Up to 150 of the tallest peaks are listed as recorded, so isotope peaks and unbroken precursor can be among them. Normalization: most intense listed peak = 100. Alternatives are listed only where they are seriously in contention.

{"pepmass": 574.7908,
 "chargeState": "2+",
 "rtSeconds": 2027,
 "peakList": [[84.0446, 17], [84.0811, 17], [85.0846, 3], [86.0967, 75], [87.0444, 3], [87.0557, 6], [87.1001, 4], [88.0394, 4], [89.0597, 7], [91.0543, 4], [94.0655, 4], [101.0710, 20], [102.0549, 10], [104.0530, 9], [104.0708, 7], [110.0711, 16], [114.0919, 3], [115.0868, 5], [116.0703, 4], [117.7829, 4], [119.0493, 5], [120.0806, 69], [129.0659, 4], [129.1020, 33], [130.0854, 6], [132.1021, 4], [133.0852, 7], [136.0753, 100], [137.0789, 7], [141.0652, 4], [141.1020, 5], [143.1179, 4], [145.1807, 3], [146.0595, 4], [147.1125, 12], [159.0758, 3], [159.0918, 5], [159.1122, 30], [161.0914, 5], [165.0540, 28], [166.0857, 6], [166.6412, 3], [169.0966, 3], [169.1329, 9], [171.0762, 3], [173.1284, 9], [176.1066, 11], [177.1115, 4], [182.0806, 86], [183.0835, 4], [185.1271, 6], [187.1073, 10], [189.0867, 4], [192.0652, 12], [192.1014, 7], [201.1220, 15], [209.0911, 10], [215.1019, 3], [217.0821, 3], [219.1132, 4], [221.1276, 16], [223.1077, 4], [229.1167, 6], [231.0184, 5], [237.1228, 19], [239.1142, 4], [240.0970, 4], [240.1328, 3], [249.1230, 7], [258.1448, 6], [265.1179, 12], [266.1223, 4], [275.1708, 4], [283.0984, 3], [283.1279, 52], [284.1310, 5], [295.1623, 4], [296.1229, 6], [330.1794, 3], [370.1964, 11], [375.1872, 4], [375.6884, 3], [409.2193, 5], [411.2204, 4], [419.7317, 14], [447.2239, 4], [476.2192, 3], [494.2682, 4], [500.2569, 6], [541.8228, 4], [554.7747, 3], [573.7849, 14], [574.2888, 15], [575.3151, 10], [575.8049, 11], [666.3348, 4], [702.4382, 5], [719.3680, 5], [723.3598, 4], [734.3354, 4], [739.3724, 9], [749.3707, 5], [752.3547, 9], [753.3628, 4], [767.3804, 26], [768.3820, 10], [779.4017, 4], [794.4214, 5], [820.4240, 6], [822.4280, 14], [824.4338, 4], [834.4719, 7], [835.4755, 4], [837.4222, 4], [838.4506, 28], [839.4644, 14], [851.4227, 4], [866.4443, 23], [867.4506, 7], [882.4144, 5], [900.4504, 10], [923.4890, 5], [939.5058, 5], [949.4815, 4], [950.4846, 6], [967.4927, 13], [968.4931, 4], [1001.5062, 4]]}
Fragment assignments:
| m/z | ion |
|---|---|
| 182.0806 | y1 |
| 283.1279 | y2 |
| 900.4504 | y7 |
| 1001.5062 | y8 |
| 249.1230 | b2 |
| 666.3348 | b5 |
| 767.3804 | b6 |
| 866.4443 | b7 |
| 967.4927 | b8 |
| 265.1179 | y2-H2O |
| 749.3707 | b6-H2O |
| 375.1872 | b6-H2O 2+ |
| 949.4815 | b8-H2O |
| 221.1276 | a2 |
| 838.4506 | a7 |
| 939.5058 | a8 |
| 87.0557 | imm N |
| 120.0806 | imm F |
| 136.0753 | imm Y |
| 137.0789 | imm Y iso1 |
| 183.0835 | y1 iso1 |
| 266.1223 | y2-H2O iso1 |
| 284.1310 | y2 iso1 |
| 375.6884 | b6-H2O 2+ iso1 |
| 768.3820 | b6 iso1 |
| 839.4644 | a7 iso1 |
| 867.4506 | b7 iso1 |
| 968.4931 | b8 iso1 |
Sequence: FTFRNTVTY - 0.99
Calculated mass: 1147.5662 Da | Backbone bonds with an ion: 6 of 8 | Protein's organism: Homo sapiens | Observed mass: 1147.567 Da | Order taken from the database: F3-N5

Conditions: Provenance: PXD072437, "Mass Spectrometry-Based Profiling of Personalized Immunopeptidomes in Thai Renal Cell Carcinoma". The sample was prepared from Homo sapiens. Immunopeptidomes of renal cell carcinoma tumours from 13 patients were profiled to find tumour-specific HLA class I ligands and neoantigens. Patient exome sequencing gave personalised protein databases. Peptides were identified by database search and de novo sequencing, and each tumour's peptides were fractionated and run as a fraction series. Recorded for this sample: material: kidney tumour tissue; clinical group: renal cell carcinoma; extract: HLA class I immunopeptides (W6/32 immunoprecipitation); fraction: 3. The peptides under study were measured in the absence of a protease digestion step. Note that the instrument was Q Exactive HF.